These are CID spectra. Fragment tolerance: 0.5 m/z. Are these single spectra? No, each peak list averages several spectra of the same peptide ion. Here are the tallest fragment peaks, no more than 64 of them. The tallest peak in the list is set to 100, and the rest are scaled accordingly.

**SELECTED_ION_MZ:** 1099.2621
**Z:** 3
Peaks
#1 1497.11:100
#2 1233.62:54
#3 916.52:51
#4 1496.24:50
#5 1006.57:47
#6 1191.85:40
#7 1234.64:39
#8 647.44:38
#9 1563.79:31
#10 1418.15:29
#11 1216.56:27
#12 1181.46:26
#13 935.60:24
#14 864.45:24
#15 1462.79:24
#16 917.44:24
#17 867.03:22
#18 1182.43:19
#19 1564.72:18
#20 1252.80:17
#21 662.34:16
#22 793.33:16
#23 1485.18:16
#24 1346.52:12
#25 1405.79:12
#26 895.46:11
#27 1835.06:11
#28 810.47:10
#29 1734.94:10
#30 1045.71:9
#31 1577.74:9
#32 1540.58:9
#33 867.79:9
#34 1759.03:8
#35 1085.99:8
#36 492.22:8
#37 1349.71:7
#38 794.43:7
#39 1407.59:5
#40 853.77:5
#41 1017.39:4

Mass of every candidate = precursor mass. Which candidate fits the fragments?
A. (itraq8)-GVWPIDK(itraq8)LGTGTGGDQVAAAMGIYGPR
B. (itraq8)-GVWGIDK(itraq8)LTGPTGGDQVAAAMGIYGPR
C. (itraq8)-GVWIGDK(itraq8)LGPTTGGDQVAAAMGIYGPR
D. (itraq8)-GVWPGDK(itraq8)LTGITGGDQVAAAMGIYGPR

Selected: D, (itraq8)-GVWPGDK(itraq8)LTGITGGDQVAAAMGIYGPR.

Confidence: confident
Peak identities: 492.22 [y4], 647.44 [b3], 662.34 [y6], 793.33 [y7], 794.43 [y7 isotope], 810.47 [b10++], 864.45 [y8], 867.03 [b11++], 916.52 [b6], 917.44 [b6 isotope], 935.60 [y9], 1006.57 [y10], 1181.46 [b18++], 1216.56 [b19++ or y12-NH3], 1233.62 [y12], 1234.64 [y12 isotope], 1346.52 [b22++], 1405.79 [y14], 1418.15 [y25++], 1462.79 [y15], 1563.79 [y16], 1564.72 [y16 isotope], 1835.06 [y19]